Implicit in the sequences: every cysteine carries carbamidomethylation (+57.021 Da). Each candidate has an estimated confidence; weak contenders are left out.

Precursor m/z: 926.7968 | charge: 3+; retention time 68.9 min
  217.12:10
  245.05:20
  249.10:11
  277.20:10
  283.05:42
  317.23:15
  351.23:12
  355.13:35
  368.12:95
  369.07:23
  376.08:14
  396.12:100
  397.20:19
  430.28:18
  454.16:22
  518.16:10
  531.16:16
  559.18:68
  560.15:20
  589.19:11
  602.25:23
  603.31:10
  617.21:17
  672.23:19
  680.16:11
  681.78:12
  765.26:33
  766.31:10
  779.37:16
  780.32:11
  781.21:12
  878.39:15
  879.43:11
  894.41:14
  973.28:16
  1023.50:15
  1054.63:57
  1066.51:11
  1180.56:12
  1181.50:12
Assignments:
m/z 317.23: y3 +GLK
m/z 430.28: y4 +L
m/z 602.25: y6 +GD
m/z 765.26: y7 +Y
m/z 878.39: y8 +L
m/z 1066.51: y10 +ST
m/z 1180.56: y11 +N
m/z 283.05: b3 +[Gln->pyro-Glu]-QGN
m/z 396.12: b4 +I
m/z 559.18: b5 +Y
m/z 672.23: b6 +I
m/z 368.12: a4
m/z 531.16: a5 or b9 2+
m/z 397.20: b4 13C
m/z 560.15: b5 13C
m/z 603.31: y6 13C
m/z 766.31: y7 13C
m/z 879.43: y8 13C
Best hit: [Gln->pyro-Glu]-QGNIYIYPEQVYFNSTLYGDLGLK
ID confidence: strong, 90%
Precursor mass error: +3.5 ppm
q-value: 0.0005
Protein's organism: Bacillus subtilis
Order not fixed by the main ion series: Q1-N3, Y7-F13, S15-T16, G19-D20, G22-K24

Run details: The sample derives from Bacillus subtilis subsp. subtilis NCIB 3610 = ATCC 6051 = DSM 10. Sample conditions: strain: NCIB 3610; material: pellicle biofilm cells; time: 28 h. The proteins had been digested by trypsin. The fragments were produced by HCD. Fragment tolerance: 0.5 m/z.